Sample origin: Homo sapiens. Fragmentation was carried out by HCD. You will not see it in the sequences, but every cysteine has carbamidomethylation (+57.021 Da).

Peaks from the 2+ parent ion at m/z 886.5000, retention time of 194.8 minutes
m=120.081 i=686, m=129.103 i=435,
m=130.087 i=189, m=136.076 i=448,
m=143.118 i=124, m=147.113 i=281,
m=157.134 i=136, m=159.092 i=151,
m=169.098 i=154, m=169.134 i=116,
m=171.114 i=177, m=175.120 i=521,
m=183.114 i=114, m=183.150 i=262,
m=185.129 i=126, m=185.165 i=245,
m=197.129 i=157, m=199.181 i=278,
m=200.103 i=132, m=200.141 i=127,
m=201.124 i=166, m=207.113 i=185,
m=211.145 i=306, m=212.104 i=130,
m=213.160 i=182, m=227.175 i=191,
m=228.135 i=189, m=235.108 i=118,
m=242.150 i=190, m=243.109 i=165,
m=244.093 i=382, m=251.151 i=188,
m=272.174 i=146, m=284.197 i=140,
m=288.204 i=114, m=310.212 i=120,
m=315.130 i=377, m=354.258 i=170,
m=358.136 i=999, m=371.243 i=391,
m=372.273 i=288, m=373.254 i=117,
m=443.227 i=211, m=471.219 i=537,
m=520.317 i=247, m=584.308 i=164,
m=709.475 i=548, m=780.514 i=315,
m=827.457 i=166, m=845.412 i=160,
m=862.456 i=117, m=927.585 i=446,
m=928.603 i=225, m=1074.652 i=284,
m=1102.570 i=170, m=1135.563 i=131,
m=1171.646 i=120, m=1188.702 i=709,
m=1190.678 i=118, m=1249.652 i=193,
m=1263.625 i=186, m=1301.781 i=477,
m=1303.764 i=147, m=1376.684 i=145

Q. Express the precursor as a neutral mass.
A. The calculation (m/z − 1.00728) × 2 returns 1770.985 Da.

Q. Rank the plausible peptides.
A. (+43.01)-AQDIINFFAPLKPVR, probability 99%

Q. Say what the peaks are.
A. {"b3": 358.14, "y10": 1188.70, "imm. F": 120.08, "y6": 709.48, "b4": 471.22, "y1": 175.12, "y11": 1301.78, "y8": 927.59, "y3": 371.24, "QD internal": 244.09, "y7": 780.51, "PL internal": 211.15, "y9": 1074.65, "II-CO internal": 199.18, "PL-CO internal": 183.15, "a4": 443.23, "II internal": 227.18, "IN internal": 228.14, "b2": 243.11, "b5": 584.31, "b7": 845.41, "PV internal": 197.13, "AP internal": 169.10, "IN-CO internal": 200.14, "PV-CO internal": 169.13}

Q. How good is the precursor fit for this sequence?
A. The theoretical m/z is 886.4963, which gives an error of +4.1 ppm.

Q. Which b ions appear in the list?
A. b2, b3, b4, b5 and b7.

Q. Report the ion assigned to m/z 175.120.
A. m/z 175.120 is identified as y1, representing the last residue (R), charge 1+.